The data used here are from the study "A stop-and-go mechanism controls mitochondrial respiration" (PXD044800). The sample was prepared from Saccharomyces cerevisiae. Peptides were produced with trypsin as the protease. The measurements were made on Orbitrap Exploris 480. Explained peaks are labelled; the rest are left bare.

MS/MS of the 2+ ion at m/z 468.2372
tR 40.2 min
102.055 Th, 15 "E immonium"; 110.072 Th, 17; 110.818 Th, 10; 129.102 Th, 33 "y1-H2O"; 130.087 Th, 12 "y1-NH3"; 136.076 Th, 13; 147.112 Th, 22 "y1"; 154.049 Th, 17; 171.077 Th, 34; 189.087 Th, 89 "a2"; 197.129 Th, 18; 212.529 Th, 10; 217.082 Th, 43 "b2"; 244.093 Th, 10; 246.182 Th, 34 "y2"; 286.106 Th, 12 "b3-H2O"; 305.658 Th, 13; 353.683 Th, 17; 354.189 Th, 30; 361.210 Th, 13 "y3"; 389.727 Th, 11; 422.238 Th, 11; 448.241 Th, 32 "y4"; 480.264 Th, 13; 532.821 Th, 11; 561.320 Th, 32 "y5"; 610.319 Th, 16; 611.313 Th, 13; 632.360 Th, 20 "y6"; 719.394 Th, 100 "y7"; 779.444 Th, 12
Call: SESAISDVK (confidence 99%)
Matched intensity: 62% | Bond coverage: 7 of 8 | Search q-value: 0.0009 | Organism: Saccharomyces cerevisiae | Measured neutral mass: 934.460 Da | Order taken from the database: S1-E2